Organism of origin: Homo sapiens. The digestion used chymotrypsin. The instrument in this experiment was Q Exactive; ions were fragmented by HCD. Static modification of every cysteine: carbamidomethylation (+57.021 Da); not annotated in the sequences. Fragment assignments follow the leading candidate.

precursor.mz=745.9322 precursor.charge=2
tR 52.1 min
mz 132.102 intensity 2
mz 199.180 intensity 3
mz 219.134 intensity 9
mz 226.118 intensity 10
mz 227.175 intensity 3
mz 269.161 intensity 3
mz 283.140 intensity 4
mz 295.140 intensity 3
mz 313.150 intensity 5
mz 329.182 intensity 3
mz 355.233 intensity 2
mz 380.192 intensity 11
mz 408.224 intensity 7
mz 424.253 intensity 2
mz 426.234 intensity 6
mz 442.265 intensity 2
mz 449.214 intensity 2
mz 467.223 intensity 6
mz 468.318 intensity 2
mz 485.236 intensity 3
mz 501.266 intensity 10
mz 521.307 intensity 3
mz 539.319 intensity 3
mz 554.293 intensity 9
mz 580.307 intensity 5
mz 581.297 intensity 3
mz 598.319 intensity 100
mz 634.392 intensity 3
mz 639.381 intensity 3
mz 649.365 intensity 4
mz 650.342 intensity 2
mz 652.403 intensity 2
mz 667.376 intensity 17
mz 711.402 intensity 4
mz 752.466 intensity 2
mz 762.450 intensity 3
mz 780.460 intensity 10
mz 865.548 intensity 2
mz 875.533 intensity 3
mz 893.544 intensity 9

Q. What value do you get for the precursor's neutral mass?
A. 1489.850 Da, which is the difference m/z − 1.00728 multiplied by 2.

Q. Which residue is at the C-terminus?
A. Leucine or isoleucine, L/I.

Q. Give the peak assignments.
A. 132.102 [y1 +L] | 219.134 [y2 +S] | 501.266 [y5 +PGQ] | 598.319 [y6 +P] | 711.402 [y7 +L] | 227.175 [b2 +IL] | 539.319 [b5 +PQS] | 652.403 [b6 +I] | 780.460 [b7 +Q] | 893.544 [b8 +L] | 329.182 [y3-18] | 580.307 [y6-18] | 581.297 [y6-17] | 521.307 [b5-18] | 634.392 [b6-18] | 762.450 [b7-18] | 875.533 [b8-18] | 199.180 [a2] | 752.466 [a7] | 865.548 [a8] | 226.118 [int PQ] | 283.140 [int PGQ] | 295.140 [int PQS-18] | 313.150 [int PQS] | 355.233 [int IQL] | 380.192 [int PPGQ] | 426.234 [int LPQS] | 442.265 [int SIQL] | 467.223 [int PPGQS] | 554.293 [int PQSIQ] | 667.376 [int PQSIQL]

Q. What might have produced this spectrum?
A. ILPQSIQLPPGQSL
Posterior probability: 99%

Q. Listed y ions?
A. y1, y2, y5, y6 and y7.

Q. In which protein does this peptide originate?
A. Protein PRRC2B (PRRC2B, Q5JSZ5), residues 2091 to 2104.

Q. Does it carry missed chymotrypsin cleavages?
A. No.

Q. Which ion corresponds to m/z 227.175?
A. m/z 227.175 is assigned as b2, that is, the first 2 residues (IL), charge 1+.